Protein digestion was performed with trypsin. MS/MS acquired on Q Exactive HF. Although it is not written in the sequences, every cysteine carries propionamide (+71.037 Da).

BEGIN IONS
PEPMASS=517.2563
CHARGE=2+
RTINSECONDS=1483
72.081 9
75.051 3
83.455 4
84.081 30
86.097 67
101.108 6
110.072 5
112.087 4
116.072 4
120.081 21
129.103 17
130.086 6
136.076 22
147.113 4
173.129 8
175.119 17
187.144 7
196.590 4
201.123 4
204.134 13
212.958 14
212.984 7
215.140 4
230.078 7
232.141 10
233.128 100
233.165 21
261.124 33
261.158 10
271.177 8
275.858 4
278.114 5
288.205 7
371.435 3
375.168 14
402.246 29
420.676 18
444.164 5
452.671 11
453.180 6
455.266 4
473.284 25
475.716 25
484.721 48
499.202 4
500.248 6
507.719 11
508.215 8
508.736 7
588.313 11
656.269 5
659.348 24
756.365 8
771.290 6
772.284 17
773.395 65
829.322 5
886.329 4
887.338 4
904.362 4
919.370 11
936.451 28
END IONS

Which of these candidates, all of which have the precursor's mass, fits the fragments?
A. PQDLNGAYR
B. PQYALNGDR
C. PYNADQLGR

Select C (PYNADQLGR).

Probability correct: 0.99
Assignments: 233.128 -> a2; 86.097 -> L/I immonium; 773.395 -> y7; 261.124 -> b2; 936.451 -> y8; 473.284 -> y4; 659.348 -> y6; 136.076 -> Y immonium; 175.119 -> y1; 375.168 -> b3; 588.313 -> y5; 232.141 -> y2; 756.365 -> y7-NH3; 278.114 -> YN internal; 112.087 -> R-NH3 immonium